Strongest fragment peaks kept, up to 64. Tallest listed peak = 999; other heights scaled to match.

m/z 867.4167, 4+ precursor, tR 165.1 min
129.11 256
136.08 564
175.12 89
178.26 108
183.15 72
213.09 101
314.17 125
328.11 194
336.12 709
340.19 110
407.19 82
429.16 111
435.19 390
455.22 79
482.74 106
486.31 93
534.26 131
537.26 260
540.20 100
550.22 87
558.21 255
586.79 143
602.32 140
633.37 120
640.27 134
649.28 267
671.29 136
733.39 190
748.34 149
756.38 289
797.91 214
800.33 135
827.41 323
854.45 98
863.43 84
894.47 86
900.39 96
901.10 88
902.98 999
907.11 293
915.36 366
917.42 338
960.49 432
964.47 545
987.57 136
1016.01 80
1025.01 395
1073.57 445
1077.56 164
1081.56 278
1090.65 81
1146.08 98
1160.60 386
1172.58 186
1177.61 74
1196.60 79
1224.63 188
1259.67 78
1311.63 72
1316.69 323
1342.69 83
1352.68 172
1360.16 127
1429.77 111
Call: DGYVVDVPDDTELEDPLEIQFIHAGGQTHTR
Reliability: very high, 99%
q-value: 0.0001
Observed mass: 3465.638 Da
Order taken from the database: D1-Y3, G25-T30
Fragment assignments: 175.12 [y1] | 756.38 [y7] | 827.41 [y8] | 964.47 [y9] | 482.74 [y9++] | 1077.56 [y10] | 1224.63 [y11] | 1352.68 [y12] | 733.39 [y13++] | 797.91 [y14++] | 854.45 [y15++] | 902.98 [y16++] | 602.32 [y16+++] | 960.49 [y17++] | 1025.01 [y18++] | 1081.56 [y19++] | 1146.08 [y20++] | 1196.60 [y21++] | 1311.63 [y23++] | 1360.16 [y24++] | 907.11 [y24+++] | 336.12 [b3] | 435.19 [b4] | 534.26 [b5] | 649.28 [b6] | 894.47 [y16-NH3++] | 1016.01 [y18-H2O++] | 407.19 [a4] | 213.09 [int(PD)] | 314.17 [int(VVD)] | 328.11 [int(PDD)] | 340.19 [int(PLE)] | 429.16 [int(PDDT)] | 455.22 [int(LEDP)] | 558.21 [int(PDDTE)] | 671.29 [int(PDDTEL)] | 136.08 [Y immonium]

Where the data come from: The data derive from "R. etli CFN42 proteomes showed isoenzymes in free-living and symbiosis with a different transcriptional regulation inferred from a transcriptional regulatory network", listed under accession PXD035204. Source species: Rhizobium etli CFN 42. The peptides result from digestion with trypsin. Which instrument and fragmentation? LTQ and HCD.